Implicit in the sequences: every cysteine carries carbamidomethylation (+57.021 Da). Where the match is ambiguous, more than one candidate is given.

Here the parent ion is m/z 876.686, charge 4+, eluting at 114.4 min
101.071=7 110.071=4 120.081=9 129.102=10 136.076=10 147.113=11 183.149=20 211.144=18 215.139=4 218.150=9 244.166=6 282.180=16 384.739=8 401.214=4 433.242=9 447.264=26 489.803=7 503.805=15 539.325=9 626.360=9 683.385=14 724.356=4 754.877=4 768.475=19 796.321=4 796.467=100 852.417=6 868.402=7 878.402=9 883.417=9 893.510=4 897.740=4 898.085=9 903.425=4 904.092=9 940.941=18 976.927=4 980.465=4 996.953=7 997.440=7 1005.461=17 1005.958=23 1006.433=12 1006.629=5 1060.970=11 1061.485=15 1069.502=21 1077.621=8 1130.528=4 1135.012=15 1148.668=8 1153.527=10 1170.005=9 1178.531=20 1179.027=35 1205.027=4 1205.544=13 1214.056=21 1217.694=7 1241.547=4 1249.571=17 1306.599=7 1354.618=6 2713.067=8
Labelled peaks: 796.467 b8 | 1179.027 y20 2+ 13C | 447.264 b9 2+ | 1005.958 y17 2+ 13C | 1069.502 y18 2+ | 1214.056 y21 2+ | 1178.531 y20 2+ | 183.149 int LP-CO | 768.475 a8 | 940.941 y16 2+ | 211.144 int LP | 1005.461 y17 2+ | 1249.571 y22 2+ | 282.180 int PLA | 503.805 b10 2+ | 1135.012 y19 2+ | 683.385 b7 | 1205.544 y21-NH3 2+ | 1060.970 y18-NH3 2+ | 147.113 y1 | 129.102 y1-H2O | 136.076 immonium Y | 1170.005 y20-NH3 2+ | 539.325 b11 2+ | 433.242 y4 | 626.360 b6 | 883.417 y15 2+ | 218.150 y2 | 1077.621 b11 | 1148.668 b12 | 101.071 immonium Q | 996.953 y17-NH3 2+ | 1217.694 b13-H2O | 852.417 y7 | 1354.618 y24 2+ | 724.356 y6 | 754.877 y13 2+ | 1205.027 y21-H2O 2+ | 980.465 y8 | 903.425 y24 3+ | 893.510 b9
Call: IARVADGLPLAASMQEDEQSGRDLQQYQSQAK
Est. probability: 99%
Formula: C146H239N45O53S
Calculated mass: 3502.7111 Da
Cleavages seen: 19 of 31
From protein: Vesicle-trafficking protein SEC22b (SEC22B, O75396)
Neutral mass: 3502.715 Da
Residues the ladder does not order: I1-D6, E18-Q19, S20-L24, Y27-Q28, S29-Q30

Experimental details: The specimen is from Homo sapiens. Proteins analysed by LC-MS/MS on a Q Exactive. Sample details: method: Q Exactive, LC-MS/MS. Fragmented by HCD.